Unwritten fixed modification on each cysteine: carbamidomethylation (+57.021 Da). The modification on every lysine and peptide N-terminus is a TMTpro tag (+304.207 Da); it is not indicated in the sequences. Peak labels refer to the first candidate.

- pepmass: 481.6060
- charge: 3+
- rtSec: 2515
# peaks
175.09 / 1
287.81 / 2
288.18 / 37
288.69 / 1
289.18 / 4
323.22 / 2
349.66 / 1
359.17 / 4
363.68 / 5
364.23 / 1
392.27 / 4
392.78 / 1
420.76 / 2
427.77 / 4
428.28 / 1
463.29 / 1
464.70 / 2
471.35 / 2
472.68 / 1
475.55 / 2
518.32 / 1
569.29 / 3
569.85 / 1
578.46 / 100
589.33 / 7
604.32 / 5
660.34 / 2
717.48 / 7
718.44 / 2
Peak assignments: 288.18 y2, 359.17 y7^2, 363.68 b5^2, 392.27 b6^2, 420.76 b7^2, 427.77 y8^2, 475.55 parent-H2O^3, 569.29 b10-H2O^2, 578.46 b10^2, 589.33 b4, 660.34 y6, 717.48 y7, 718.44 y7 isotope
Candidate: AAAAHGGTVDLR (99%)
Formula: C55[13C]7H104N18[15N]2O19
Monoisotopic mass: 1441.7962 Da
Explained intensity: 87%
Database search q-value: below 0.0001
Species: Streptomyces formicae
Precursor neutral mass: 1441.796 Da
Order not fixed by the main ion series: A1-A4, T8-D10, L11-R12

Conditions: The sample was sourced from Streptomyces formicae. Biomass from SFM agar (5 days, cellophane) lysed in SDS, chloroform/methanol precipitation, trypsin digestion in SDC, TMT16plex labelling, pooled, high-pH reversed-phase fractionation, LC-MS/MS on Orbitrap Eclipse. Conditions of this sample: material: whole-cell biomass; medium: SFM agar; time: 5 days growth. Proteins were proteolysed with trypsin. Mass spectrometer Orbitrap Eclipse, fragmentation CID. Fragment masses are of low resolution, good to about 0.5 m/z.